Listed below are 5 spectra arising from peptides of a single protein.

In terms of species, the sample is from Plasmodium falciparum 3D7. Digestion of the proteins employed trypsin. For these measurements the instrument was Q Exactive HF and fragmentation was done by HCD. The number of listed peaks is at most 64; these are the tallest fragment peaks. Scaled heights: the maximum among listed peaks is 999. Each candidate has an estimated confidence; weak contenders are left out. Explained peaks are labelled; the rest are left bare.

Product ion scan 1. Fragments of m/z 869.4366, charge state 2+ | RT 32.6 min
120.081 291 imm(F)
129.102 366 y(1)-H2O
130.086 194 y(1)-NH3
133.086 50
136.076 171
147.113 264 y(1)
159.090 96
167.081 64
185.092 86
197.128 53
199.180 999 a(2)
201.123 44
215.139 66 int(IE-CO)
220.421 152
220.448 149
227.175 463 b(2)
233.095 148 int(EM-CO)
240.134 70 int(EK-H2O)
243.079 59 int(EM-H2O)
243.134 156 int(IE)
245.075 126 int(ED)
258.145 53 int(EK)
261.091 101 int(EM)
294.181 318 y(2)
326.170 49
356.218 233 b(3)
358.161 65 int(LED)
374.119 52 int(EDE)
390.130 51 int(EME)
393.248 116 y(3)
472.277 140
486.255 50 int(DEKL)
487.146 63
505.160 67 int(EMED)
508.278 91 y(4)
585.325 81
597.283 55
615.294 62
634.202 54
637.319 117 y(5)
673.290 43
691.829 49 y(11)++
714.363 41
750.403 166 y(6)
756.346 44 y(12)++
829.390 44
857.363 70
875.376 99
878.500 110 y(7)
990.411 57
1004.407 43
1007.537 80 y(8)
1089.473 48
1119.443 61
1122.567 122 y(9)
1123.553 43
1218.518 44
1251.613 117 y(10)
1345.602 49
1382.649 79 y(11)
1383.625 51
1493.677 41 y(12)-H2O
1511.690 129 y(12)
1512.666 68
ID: LIEMEDEKLEDVFK [0.99]

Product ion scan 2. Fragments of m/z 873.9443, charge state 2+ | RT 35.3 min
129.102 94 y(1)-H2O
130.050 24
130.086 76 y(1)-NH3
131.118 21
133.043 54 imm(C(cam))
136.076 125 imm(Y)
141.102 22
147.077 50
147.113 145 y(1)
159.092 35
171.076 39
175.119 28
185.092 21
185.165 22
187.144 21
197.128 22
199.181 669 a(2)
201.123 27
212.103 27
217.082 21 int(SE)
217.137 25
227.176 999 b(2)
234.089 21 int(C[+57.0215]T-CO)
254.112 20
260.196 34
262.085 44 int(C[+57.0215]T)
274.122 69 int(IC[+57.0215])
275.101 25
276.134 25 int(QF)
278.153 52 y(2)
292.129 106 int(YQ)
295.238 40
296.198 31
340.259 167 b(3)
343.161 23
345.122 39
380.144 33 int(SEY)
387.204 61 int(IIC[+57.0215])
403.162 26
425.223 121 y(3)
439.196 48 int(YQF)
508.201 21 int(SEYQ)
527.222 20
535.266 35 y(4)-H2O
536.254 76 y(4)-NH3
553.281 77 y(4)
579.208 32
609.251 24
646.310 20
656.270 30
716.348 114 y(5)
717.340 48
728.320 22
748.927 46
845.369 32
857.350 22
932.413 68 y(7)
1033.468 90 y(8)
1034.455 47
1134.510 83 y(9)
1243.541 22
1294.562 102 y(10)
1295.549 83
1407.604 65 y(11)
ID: ILIIC[+57.0215]TTSEYQFMK [0.99]

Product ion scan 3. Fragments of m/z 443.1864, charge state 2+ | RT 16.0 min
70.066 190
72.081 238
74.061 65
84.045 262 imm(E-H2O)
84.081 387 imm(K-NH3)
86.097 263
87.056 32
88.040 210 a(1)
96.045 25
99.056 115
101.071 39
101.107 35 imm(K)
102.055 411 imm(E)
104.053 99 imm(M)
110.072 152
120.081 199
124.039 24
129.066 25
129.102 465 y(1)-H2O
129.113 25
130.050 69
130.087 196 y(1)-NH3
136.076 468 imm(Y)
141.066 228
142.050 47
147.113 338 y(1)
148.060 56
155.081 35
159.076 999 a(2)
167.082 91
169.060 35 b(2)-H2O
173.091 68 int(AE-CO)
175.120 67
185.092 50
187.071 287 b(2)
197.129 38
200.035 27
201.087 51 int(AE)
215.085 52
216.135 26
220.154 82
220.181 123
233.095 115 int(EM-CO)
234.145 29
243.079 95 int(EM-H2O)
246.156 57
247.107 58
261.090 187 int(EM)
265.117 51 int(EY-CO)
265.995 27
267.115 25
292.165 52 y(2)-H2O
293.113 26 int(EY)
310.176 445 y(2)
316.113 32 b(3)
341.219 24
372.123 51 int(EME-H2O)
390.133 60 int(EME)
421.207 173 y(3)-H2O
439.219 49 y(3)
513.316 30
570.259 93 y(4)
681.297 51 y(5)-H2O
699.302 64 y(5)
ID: DAEMEYK [0.99]

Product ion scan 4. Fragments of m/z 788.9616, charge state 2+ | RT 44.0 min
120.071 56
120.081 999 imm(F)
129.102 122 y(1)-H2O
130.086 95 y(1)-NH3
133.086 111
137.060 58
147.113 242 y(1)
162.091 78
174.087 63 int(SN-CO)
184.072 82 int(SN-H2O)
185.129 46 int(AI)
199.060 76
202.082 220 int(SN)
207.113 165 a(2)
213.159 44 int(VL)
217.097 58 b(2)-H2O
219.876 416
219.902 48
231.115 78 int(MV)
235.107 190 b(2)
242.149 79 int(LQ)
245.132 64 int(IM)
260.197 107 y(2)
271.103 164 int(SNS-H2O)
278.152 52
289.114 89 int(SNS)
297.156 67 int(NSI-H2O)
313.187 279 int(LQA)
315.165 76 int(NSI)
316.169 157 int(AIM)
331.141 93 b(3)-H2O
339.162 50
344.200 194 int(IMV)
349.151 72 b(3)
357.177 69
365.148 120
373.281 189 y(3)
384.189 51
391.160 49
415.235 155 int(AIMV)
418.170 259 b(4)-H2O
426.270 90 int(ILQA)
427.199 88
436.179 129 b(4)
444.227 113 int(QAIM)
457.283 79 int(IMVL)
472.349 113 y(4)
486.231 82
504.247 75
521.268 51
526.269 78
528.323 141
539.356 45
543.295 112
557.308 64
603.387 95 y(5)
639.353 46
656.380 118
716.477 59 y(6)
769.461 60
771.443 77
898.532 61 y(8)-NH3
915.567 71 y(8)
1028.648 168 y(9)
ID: FSNSILQAIMVLIK [0.99]

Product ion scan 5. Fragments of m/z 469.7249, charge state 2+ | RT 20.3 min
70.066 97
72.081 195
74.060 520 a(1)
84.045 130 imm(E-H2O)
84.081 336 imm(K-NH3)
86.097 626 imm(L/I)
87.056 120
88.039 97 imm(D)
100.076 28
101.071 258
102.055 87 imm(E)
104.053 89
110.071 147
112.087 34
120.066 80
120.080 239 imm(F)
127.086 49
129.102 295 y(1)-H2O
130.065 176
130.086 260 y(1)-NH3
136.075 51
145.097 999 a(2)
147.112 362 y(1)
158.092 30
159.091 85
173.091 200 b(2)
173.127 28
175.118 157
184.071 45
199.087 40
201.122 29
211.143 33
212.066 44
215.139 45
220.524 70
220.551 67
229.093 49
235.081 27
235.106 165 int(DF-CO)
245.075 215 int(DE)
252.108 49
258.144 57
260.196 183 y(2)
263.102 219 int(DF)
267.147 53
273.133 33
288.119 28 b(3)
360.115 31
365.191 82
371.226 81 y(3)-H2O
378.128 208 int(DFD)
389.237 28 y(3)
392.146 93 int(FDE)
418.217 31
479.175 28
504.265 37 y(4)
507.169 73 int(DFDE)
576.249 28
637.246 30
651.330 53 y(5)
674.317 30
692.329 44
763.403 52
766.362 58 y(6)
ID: TADFDEIK [0.99]

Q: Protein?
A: Vesicle-fusing ATPase (PF3D7_0303000, O77313).

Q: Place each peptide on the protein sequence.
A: LIEMEDEKLEDVFK (115-128), TADFDEIK (160-167), DAEMEYK (342-348), FSNSILQAIMVLIK (650-663), ILIICTTSEYQFMK (673-686).

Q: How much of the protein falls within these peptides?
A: Sequence coverage is 7% (57 of 783 residues).